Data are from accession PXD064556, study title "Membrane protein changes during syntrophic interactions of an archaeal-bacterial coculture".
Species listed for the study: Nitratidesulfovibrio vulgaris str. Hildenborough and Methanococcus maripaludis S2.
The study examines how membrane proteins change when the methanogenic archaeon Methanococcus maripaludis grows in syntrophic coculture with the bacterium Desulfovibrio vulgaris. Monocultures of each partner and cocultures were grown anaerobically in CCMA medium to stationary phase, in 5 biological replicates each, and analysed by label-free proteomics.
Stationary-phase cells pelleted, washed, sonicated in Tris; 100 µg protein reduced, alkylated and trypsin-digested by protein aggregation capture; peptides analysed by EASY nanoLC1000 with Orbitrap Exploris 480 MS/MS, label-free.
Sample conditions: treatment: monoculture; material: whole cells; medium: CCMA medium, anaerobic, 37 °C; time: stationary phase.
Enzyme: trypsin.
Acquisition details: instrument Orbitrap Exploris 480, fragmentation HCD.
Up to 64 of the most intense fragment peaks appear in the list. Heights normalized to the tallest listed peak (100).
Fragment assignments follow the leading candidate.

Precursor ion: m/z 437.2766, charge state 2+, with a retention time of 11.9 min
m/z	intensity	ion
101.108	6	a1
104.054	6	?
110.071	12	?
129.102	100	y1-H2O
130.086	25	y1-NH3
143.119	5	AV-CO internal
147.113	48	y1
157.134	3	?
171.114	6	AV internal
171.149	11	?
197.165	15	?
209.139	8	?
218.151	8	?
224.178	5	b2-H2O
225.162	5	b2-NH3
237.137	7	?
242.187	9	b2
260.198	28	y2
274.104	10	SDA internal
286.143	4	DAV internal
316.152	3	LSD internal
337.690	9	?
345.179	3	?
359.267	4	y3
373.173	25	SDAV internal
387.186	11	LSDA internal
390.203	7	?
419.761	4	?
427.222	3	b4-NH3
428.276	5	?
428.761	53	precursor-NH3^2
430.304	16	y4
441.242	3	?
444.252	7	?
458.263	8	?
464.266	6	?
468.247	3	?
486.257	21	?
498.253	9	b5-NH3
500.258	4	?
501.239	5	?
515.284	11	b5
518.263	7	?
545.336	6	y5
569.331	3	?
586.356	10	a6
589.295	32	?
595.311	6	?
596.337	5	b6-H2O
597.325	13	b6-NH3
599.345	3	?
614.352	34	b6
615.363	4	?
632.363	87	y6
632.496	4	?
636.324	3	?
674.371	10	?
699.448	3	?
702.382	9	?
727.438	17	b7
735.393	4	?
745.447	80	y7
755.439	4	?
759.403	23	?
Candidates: {"KLSDAVIK": "99%"}
Mods: none; Chemical formula: C39H72N10O12; Error: +6.3 ppm; Backbone bonds with an ion: 7 of 7; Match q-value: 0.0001; Protein match: Phosphoribosylformylglycinamidine synthase subunit PurL (purL, Q6M0T9); Observed mass: 872.539 Da; Order not fixed by the main ion series: none